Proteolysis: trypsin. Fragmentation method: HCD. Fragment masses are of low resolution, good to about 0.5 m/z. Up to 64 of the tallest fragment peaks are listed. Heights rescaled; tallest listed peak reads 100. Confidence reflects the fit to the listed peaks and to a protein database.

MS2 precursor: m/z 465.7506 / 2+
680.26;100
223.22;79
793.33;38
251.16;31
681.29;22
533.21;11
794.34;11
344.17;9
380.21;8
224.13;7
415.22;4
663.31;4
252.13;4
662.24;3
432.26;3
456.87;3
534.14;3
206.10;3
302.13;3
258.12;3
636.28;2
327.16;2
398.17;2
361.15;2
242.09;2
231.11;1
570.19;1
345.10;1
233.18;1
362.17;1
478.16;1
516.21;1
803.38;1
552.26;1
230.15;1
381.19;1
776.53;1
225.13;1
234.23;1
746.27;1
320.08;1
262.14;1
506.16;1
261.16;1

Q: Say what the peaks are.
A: 432.26 -> y3 | 533.21 -> y4 | 680.26 -> y5 | 793.33 -> y6 | 251.16 -> b2 | 398.17 -> b3 | 344.17 -> y2-NH3 | 415.22 -> y3-NH3 | 258.12 -> y4-H2O^2 | 662.24 -> y5-H2O | 663.31 -> y5-NH3 | 380.21 -> b3-H2O | 223.22 -> a2 | 456.87 -> p-H2O^2 | 381.19 -> b3-H2O iso1 | 534.14 -> y4 iso1 | 681.29 -> y5 iso1 | 794.34 -> y6 iso1

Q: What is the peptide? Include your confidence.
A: HIFTAWR, confident

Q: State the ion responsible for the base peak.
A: That's y5 at m/z 680.26, in other words the last 5 residues (FTAWR), charge 1+.

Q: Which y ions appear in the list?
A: y3, y4, y5 and y6.